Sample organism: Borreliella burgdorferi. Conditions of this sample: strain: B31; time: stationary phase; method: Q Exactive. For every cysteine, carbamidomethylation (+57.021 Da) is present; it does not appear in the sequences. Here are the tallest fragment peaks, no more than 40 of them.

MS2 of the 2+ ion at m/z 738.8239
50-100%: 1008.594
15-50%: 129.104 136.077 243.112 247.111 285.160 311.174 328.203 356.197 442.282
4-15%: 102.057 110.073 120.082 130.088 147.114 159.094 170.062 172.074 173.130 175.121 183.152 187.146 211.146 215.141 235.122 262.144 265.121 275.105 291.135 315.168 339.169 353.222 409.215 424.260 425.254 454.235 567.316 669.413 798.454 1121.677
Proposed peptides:
- NQLY[Phospho]IY[Phospho]IFN[Deamidated]K - 0.99
Modifications: phosphorylation on Y4, phosphorylation on Y6 and deamidation on N9; Formula: C64H95N13O23P2; Monoisotopic mass: 1475.6139 Da; Precursor error: +13.1 ppm; Matched intensity: 33%
Fragment ions: 120.082: imm. F; 129.104: y(1)-H2O+; 130.088: y(1)-NH3+; 136.077: imm. Y; 147.114: y(1)+; 243.112: b(2)+; 262.144: y(2)+; 328.203: a(3)+; 339.169: b(3)-NH3+; 356.197: b(3)+; 409.215: y(3)+